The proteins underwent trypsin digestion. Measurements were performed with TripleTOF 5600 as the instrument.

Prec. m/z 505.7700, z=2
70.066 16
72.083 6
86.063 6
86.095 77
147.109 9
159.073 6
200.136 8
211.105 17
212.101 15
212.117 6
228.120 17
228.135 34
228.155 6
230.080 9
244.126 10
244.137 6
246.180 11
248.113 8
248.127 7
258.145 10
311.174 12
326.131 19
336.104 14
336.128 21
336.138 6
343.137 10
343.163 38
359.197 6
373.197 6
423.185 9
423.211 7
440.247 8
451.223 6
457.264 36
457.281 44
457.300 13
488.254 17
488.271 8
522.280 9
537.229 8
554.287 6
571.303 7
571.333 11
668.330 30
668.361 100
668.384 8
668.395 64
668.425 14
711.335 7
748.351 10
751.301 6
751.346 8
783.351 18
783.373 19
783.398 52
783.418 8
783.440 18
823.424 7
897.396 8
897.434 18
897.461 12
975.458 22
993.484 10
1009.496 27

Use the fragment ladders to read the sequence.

Precursor m/z 505.7700 at 2+ works out to 1009.525 Da neutral mass.

Take water plus a proton (19.018) as the start and read the y series from the C-terminus:
y1 147.109: +128.091 = K
y2 246.180: +99.071 = V
y4 457.281: +211.101 = a mass that would fit N + P
y5 571.333: +114.052 = N
y6 668.384: +97.051 = P
y7 783.398: +115.014 = D
y8 897.434: +114.036 = N
End of the y ladder to MH+: 113.10 = L/I

b series | from N-terminus | start H+ (1.007):
b2 228.135: +227.128 = a mass that would fit A + R, or L/I + N, or Q + V
b3 343.163: +115.028 = D

These steps get as far as LNDPN(211.101 Da)VK, leaving the gaps open. L is written for L/I.

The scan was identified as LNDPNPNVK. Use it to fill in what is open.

PN weighs 211.096, for the gap of 211.101.
Its calculated mass is 1009.519 Da, and the precursor gives 1009.525.

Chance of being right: 0.99
Peak assignments: imm(L/I) = 86.095 | y7 = 783.398 | y4 = 457.281 | b3 = 343.163 | b2 = 228.135 | b3-NH3 = 326.131 | y8 = 897.434 | b2-NH3 = 211.105 | imm(P) = 70.066 | internal PNV = 311.174 | y2 = 246.180 | y5 = 571.333 | b7-NH3 = 748.351 | y1 = 147.109 | b4-NH3 = 423.185 | y4-NH3 = 440.247 | b5-NH3 = 537.229 | y6 = 668.384 | a2 = 200.136 | imm(V) = 72.083 | y5-NH3 = 554.287